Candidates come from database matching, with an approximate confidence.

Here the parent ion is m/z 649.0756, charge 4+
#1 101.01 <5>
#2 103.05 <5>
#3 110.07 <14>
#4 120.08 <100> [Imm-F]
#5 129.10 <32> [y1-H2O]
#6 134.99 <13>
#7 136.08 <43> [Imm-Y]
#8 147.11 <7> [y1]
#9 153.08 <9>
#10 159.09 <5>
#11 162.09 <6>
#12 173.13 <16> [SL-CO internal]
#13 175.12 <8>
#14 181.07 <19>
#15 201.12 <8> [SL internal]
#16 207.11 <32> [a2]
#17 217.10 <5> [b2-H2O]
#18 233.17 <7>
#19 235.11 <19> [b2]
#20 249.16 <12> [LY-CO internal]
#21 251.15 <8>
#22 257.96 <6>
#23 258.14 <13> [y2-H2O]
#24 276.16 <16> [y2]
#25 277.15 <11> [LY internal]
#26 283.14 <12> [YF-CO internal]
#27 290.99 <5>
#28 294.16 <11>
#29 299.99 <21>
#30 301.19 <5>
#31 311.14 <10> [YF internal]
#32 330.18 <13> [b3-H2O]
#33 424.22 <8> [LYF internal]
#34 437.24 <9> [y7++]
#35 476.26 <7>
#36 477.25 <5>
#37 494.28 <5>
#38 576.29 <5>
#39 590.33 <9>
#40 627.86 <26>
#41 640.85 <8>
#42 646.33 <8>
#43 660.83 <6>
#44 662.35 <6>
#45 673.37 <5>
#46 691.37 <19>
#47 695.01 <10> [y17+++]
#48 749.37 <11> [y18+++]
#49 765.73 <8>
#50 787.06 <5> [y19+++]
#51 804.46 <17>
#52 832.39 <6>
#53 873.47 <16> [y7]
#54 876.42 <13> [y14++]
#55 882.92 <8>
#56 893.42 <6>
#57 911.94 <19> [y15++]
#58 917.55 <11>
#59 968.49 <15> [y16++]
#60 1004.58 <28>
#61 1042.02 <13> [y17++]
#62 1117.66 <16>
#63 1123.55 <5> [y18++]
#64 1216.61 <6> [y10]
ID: FSLYFLAYEDKN(deam)DIPKEKDEK (near certain)
Modified residues: deamidation on N12
Molecular formula: C120H177N25O39
Precursor mass error: +3.8 ppm
Protein match: Lactoylglutathione lyase (GLO1, Q04760)

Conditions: The sample originates from Homo sapiens. Protein cleavage by trypsin. Precursor fragmentation: HCD.